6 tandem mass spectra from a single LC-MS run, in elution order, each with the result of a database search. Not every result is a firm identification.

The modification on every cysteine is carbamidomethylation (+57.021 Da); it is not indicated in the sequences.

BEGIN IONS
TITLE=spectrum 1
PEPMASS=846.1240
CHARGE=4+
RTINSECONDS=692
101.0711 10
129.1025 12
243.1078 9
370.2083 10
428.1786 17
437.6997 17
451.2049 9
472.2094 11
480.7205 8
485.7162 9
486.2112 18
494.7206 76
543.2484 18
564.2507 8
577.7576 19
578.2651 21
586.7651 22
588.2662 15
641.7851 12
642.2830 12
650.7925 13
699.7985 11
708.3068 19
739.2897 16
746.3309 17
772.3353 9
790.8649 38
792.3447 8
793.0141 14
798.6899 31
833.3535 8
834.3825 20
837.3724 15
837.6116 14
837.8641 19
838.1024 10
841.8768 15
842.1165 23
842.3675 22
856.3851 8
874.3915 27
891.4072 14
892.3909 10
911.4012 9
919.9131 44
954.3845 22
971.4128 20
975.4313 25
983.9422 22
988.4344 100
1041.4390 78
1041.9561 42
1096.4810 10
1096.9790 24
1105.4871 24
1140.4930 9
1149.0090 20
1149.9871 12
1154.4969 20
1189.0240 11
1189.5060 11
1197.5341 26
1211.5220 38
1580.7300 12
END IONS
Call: GGQAHHGTQNPSQDQGNSPSGKGLSSQCSN(deam)TEK
Probability: 85%
Order taken from the database: G1-Q3, A4-H5, G7-T8, P19-K22, L24-S25, S26-Q27, C28-K33
Peak assignments: 101.07 = immonium Q, 129.10 = y1-H2O+, 243.11 = b3+, 370.21 = int. PSGK, 428.18 = int. PSQD, 437.70 = b9++, 451.20 = b5+, 485.72 = b10-H2O++, 486.21 = b10-NH3++, 494.72 = b10++, 543.25 = b11++, 577.76 = y10++, 586.77 = b12++, 588.27 = b6+, 641.79 = b13-H2O++, 642.28 = b13-NH3++, 650.79 = b13++, 699.80 = b14-NH3++, 708.31 = b14++, 739.29 = y6+, 746.33 = b8+, 772.34 = b15++, 790.86 = y15++, 798.69 = y23+++, 834.38 = y16++, 856.39 = b9-H2O+, 874.39 = b9+, 891.41 = y17++, 911.40 = y18-NH3++, 919.91 = y18++, 954.38 = y8+, 971.41 = b10-NH3+, 975.43 = y19-NH3++, 983.94 = y19++, 988.43 = b10+, 1096.48 = y21-H2O++, 1096.98 = y21-NH3++, 1105.49 = y21++, 1140.49 = y22-NH3++, 1149.01 = y22++, 1154.50 = y10+, 1189.02 = y23-NH3++, 1197.53 = y23++, 1211.52 = y11+, 1580.73 = y15+

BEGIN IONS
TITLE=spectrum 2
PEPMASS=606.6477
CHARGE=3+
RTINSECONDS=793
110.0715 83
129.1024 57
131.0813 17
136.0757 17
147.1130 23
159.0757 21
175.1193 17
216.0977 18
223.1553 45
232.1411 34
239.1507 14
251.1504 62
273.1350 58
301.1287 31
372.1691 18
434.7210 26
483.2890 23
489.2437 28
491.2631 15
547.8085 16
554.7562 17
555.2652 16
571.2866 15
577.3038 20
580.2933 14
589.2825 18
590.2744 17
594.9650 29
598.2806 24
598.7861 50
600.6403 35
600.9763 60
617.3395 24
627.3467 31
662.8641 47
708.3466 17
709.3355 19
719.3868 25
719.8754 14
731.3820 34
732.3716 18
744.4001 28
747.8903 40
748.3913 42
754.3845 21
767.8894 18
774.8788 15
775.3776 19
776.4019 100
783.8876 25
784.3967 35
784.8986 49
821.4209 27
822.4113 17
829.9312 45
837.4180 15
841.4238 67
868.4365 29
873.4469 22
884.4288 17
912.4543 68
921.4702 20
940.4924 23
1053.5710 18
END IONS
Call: H(ox)LGGSQQLLHNKQEGR
Probability: 35%
Peak assignments: 110.07 = immonium H, 175.12 = y1+, 232.14 = y2+, 239.15 = a2+, 434.72 = y7++, 483.29 = int. QQLL, 489.24 = y4+, 491.26 = y8++, 547.81 = y9++, 600.64 = precursor-H2O+++, 600.98 = precursor-NH3+++, 617.34 = y5+, 719.39 = y12++, 731.38 = y6+, 747.89 = y13++, 748.39 = y13++ isotope, 767.89 = y14-NH3++, 776.40 = y14++, 784.90 = b14-H2O++, 822.41 = b15++, 837.42 = b8+, 868.44 = y7+

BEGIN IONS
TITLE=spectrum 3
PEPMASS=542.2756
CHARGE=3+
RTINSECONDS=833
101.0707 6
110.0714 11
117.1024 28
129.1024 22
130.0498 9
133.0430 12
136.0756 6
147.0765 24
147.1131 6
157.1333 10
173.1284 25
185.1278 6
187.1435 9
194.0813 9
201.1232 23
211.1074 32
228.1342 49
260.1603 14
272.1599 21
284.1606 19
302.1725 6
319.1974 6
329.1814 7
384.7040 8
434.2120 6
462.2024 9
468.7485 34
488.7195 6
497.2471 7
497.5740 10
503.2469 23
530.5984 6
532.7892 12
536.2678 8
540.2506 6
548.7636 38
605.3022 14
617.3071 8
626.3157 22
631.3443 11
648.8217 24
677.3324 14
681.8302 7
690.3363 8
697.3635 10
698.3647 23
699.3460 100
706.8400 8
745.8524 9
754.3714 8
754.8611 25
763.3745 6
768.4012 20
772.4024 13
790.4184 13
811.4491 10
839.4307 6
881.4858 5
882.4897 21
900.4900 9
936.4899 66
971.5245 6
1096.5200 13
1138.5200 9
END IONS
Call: VQTSLCPAHQDKLQ
Probability: 99%
Order taken from the database: Q10-K12
Peak assignments: 101.07 = immonium Q, 110.07 = immonium H, 130.05 = y1-NH3+, 133.04 = immonium C(cam), 147.08 = y1+, 173.13 = int. SL-CO, 201.12 = int. SL, 211.11 = b2-NH3+, 228.13 = b2+, 260.16 = y2+, 284.16 = int. TSL-H2O, 302.17 = int. TSL, 329.18 = b3+, 384.70 = y6++, 434.21 = int. PAHQ, 462.20 = int. TSLC, 468.75 = y8++, 536.27 = precursor-H2O+++, 540.25 = y9-NH3++, 548.76 = y9++, 605.30 = y10++, 631.34 = y5+, 648.82 = y11++, 677.33 = int. PAHQDK, 690.34 = y12-H2O++, 699.35 = y12++, 754.37 = y13-H2O++, 754.86 = y13-NH3++, 763.37 = y13++, 768.40 = y6+, 839.43 = y7+, 936.49 = y8+, 1096.52 = y9+

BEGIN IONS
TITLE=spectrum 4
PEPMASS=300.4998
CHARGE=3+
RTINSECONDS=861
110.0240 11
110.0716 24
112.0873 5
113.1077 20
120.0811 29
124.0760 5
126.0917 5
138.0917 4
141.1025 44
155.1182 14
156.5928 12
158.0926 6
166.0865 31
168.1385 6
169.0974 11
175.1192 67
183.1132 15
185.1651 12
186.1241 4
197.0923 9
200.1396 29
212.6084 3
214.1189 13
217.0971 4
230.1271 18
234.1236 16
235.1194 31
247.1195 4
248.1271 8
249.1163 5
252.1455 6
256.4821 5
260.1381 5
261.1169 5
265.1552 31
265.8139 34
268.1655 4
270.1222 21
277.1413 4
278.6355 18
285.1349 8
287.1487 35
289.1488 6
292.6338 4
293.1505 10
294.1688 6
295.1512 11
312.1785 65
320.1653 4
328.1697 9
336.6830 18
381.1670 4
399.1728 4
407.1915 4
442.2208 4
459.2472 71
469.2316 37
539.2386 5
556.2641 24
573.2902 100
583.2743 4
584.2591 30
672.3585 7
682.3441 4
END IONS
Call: NLVNFHR
Probability: 99%
Order taken from the database: N1-L2
Peak assignments: 110.07 = immonium H, 112.09 = immonium R-NH3, 120.08 = immonium F, 156.59 = y2++, 158.09 = y1-NH3+, 175.12 = y1+, 186.12 = int. VN-CO, 200.14 = a2+, 214.12 = int. VN, 230.13 = y3++, 278.64 = y4-NH3++, 285.13 = int. FH, 287.15 = y4++, 294.17 = y2-H2O+, 295.15 = y2-NH3+, 312.18 = y2+, 328.17 = y5-NH3++, 336.68 = y5++, 442.22 = y3-NH3+, 459.25 = y3+, 556.26 = y4-NH3+, 573.29 = y4+, 672.36 = y5+

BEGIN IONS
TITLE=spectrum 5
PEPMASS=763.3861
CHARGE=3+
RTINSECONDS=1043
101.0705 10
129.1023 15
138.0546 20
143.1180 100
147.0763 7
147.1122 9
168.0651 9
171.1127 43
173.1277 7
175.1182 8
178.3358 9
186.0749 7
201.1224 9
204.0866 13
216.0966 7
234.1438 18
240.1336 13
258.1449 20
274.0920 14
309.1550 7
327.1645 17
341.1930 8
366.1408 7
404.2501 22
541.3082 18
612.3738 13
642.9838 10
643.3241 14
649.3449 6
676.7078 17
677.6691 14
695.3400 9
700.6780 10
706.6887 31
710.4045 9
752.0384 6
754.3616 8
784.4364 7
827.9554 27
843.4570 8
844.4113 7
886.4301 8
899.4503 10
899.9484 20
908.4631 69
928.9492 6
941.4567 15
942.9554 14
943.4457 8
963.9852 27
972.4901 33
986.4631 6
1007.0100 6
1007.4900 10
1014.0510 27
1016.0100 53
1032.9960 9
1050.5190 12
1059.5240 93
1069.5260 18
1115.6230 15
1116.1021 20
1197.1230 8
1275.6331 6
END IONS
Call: GLSSQ(deam)CSNTEKRLWVHGLSK
Probability: 75%
Not ruled out: GLSSQCSN(deam)TEKRLWVHGLSK, 20%
Too few site-determining ions to place the modification firmly.
Peak assignments (best match): 129.10 = y1-H2O+, 143.12 = a2+, 147.11 = y1+, 171.11 = b2+, 173.13 = int. LS-CO, 201.12 = int. LS, 216.10 = int. NT, 234.14 = y2+, 240.13 = b3-H2O+, 258.14 = b3+, 327.16 = b4-H2O+, 404.25 = y4+, 541.31 = y5+, 612.37 = y10++, 677.67 = y17+++, 706.69 = y18+++, 784.44 = y13++, 827.96 = y14++, 899.45 = y15-NH3++, 899.95 = y15-NH3++ isotope, 942.96 = b16++, 963.99 = y16-NH3++, 972.49 = y16++, 1007.01 = y17-H2O++, 1007.49 = y17-NH3++, 1016.01 = y17++, 1050.52 = y18-H2O++, 1059.52 = y18++

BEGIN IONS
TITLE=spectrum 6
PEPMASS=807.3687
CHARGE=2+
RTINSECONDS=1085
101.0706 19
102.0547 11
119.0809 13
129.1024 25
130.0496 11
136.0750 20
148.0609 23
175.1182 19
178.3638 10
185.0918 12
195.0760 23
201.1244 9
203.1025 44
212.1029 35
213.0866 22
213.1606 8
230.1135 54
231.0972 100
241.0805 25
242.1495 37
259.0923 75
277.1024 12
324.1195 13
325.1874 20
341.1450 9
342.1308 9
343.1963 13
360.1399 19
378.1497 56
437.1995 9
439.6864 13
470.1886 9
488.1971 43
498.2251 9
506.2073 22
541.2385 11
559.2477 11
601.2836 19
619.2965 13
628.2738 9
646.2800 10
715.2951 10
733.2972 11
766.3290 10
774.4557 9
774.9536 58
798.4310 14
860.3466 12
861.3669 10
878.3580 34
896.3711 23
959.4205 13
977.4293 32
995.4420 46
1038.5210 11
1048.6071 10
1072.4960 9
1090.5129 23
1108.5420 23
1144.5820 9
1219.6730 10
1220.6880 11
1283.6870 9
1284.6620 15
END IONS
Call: TQGGSQSSYVLQTEE
Probability: 99%
Order taken from the database: T1-Q2, G3-Q6, S8-Y9
Peak assignments: 101.07 = immonium Q, 102.05 = immonium E, 130.05 = y1-H2O+, 136.08 = immonium Y, 148.06 = y1+, 203.10 = int. TE-CO, 212.10 = b2-H2O+, 213.09 = b2-NH3+, 213.16 = int. VL, 230.11 = b2+, 231.10 = int. TE, 242.15 = int. LQ, 259.09 = y2-H2O+, 277.10 = y2+, 325.19 = int. LQT-H2O, 343.20 = int. LQT, 360.14 = y3-H2O+, 378.15 = y3+, 437.20 = int. SSYV, 488.20 = y4-H2O+, 506.21 = y4+, 541.24 = b6-H2O+, 559.25 = b6+, 601.28 = y5-H2O+, 619.30 = y5+, 628.27 = b7-H2O+, 646.28 = b7+, 715.30 = b8-H2O+, 878.36 = b9-H2O+, 896.37 = b9+, 977.43 = b10-H2O+, 995.44 = b10+, 1090.51 = b11-H2O+, 1108.54 = b11+

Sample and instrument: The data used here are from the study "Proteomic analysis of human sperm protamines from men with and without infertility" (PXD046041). The biological material was derived from Homo sapiens. The study assesses protamine isoforms and post-translational modifications in human sperm to find how they differ in infertile men with reduced sperm motility or low sperm count. Sperm from fertile normozoospermic men, infertile asthenozoospermic men and infertile oligoasthenoteratozoospermic men were analysed by top-down and bottom-up LC-MS. These bottom-up runs digest gel-isolated protamine bands with trypsin, chymotrypsin or elastase. The protein sample was treated with trypsin for digestion. What were the spectra measured on? Orbitrap Fusion Lumos.